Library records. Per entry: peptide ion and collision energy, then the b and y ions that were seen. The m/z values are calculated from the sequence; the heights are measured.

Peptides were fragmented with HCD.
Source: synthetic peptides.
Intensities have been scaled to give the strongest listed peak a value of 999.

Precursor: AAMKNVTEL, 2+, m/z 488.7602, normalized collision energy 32
132.102,999 = y1; 143.081,313 = b2; 261.145,71 = y2; 274.122,28 = b3; 358.692,57 = b7 2+; 362.192,46 = y3
402.217,80 = b4; 453.242,18 = y8 2+; 516.260,261 = b5; 575.304,19 = y5; 615.328,354 = b6; 716.376,189 = b7
834.439,119 = y7; 845.419,139 = b8; 905.476,32 = y8

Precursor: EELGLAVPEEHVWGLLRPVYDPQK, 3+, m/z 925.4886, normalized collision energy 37
147.113,84 = y1; 244.129,56 = y4 2+; 259.092,542 = b2; 275.171,96 = y2; 372.177,74 = b3; 372.224,999 = y3
429.198,176 = b4; 487.251,65 = y4; 542.282,62 = b5; 613.319,67 = b6; 650.314,49 = y5; 846.436,225 = y7
854.470,58 = y14 2+; 918.991,24 = y15 2+; 1002.537,44 = y8; 1032.039,158 = y17 2+; 1081.573,26 = y18 2+; 1115.621,44 = y9
1228.705,26 = y10; 1285.726,156 = y11; 1471.806,312 = y12; 1570.874,97 = y13

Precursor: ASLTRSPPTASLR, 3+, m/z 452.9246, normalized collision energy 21
159.076,237 = b2; 175.119,28 = y1; 223.640,18 = y4 2+; 265.158,16 = b5 2+; 272.160,13 = b3; 288.203,17 = y2
308.674,66 = b6 2+; 322.690,23 = y6 2+; 357.201,144 = b7 2+; 371.216,254 = y7 2+; 373.208,17 = b4; 375.235,106 = y3
405.727,89 = b8 2+; 414.732,13 = y8 2+; 446.272,179 = y4; 456.251,40 = b9 2+; 492.783,72 = y9 2+; 529.309,41 = b5
543.307,563 = y10 2+; 547.320,210 = y5; 599.849,999 = y11 2+; 616.341,232 = b6; 643.365,424 = y12 2+; 644.373,444 = y6
713.394,11 = b7; 741.425,24 = y7; 828.457,19 = y8

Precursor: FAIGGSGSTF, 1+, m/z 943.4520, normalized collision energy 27
166.086,23 = y1; 219.113,306 = b2; 267.134,291 = y2; 332.197,128 = b3; 354.166,77 = y3; 389.218,152 = b4
446.240,131 = b5; 498.219,238 = y5; 533.272,256 = b6; 555.241,380 = y6; 590.293,256 = b7; 612.262,999 = y7
677.325,252 = b8; 725.346,821 = y8; 778.373,172 = b9; 796.384,73 = y9